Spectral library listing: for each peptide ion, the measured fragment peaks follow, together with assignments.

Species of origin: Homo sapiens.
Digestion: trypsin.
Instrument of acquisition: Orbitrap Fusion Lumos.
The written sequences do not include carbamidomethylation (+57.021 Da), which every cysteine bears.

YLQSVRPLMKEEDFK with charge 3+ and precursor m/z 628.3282
{175.12, 8}, {185.16, 5}, {234.14, 5}, {235.14, 25}, {242.15, 6} = internal-LQ, {244.17, 5}, {249.16, 100} = a2, {263.14, 5}, {272.17, 36}, {276.17, 5} = y2-H2O
{277.15, 20} = b2, {294.18, 54} = y2, {339.17, 5}, {364.19, 11}, {405.22, 5} = b3, {409.21, 8} = y3, {471.27, 5} = internal-QSVR, {499.29, 8}, {515.26, 6}, {530.61, 8}
{538.25, 7} = y4, {619.33, 7}, {647.33, 5}, {648.82, 6}, {649.28, 5} = y5-H2O, {657.33, 8}, {657.83, 5}, {667.30, 8} = y5, {696.38, 5} = y11 2+, {696.87, 5}
{698.33, 5}, {706.36, 6}, {722.36, 5}, {730.87, 8} = y12-H2O 2+, {739.89, 54} = y12 2+, {755.35, 7}, {786.41, 5}, {786.90, 7} = b13-NH3 2+, {794.91, 17} = y13-H2O 2+, {795.41, 47} = b13 2+
{803.92, 95} = y13 2+, {805.41, 11}, {812.46, 8}, {812.86, 19}, {813.36, 22}, {829.46, 5}, {842.95, 5}, {843.43, 5}, {860.46, 33} = y14 2+, {876.91, 5}
{899.50, 5}, {900.51, 7}, {941.54, 5}, {966.51, 8}, {993.51, 22}, {999.54, 7}, {1027.47, 5}, {1045.58, 5}, {1069.59, 6}, {1070.59, 6} = b9-H2O
{1136.56, 6} = y9, {1185.60, 7}, {1296.64, 10}, {1313.66, 16}
Estimated probability: 99%

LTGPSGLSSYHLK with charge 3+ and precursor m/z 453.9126
{120.08, 10}, {127.09, 13}, {129.10, 7} = y1-H2O, {136.08, 6} = imm(Y), {142.12, 12}, {143.08, 5}, {143.12, 4}, {147.11, 6} = y1, {152.11, 7}, {155.08, 7}
{157.13, 45}, {169.10, 4}, {175.12, 15}, {185.09, 4}, {185.13, 50}, {186.12, 21}, {187.14, 18} = a2, {197.13, 4} = b2-H2O, {211.15, 5}, {214.12, 7}
{215.14, 8} = b2, {219.11, 4}, {233.10, 6}, {242.11, 8} = internal-GPS, {245.12, 4}, {251.15, 6}, {256.17, 25}, {260.20, 7} = y2, {261.09, 5}, {262.15, 6}
{324.14, 4}, {327.20, 7}, {361.22, 11}, {384.22, 4}, {397.26, 10} = y3, {403.23, 7}, {432.26, 34}, {444.25, 6}, {475.19, 4} = internal-SSYH, {495.26, 7} = b6-H2O
{508.77, 7}, {513.27, 4} = b6, {531.32, 7}, {544.79, 12} = y10 2+, {551.32, 4}, {560.31, 6} = y4, {573.30, 5} = y11 2+, {574.29, 9}, {579.32, 50}, {588.28, 6}
{590.31, 4}, {647.35, 11} = y5, {648.32, 5}, {650.36, 44}, {701.43, 7}, {721.40, 100}, {734.38, 31} = y6, {792.43, 39}, {808.35, 6}, {816.45, 7}
{847.46, 6} = y7, {887.49, 10}, {904.49, 16} = y8, {991.52, 23} = y9
Estimated probability: 99%